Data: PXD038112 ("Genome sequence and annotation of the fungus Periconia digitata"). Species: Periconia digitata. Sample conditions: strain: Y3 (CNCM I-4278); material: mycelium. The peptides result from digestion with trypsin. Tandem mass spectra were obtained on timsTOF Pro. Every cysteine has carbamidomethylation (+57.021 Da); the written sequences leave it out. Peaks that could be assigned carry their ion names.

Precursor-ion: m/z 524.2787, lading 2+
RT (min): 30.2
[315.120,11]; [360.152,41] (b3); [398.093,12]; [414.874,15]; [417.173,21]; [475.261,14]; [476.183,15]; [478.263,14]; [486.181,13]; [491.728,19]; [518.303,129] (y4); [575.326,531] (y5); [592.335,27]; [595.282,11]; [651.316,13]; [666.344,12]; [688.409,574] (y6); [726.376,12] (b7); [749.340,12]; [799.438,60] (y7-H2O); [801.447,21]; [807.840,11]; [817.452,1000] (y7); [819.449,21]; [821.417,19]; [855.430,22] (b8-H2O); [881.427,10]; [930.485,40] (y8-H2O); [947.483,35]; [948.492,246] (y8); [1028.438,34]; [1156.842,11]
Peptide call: VMEIGPVFR (confidence 99%)
Modified residues: none | Monoisotopic mass: 1046.5583 Da | Error: -14.7 ppm | Cleavages seen: 6 of 8 | Source protein: Probable aspartate--tRNA ligase, cytoplasmic (PDIGIT_LOCUS10912, A0A9W4UML4) | Position in protein: 374-382 | Taxon: Periconia digitata | Neutral mass: 1046.543 Da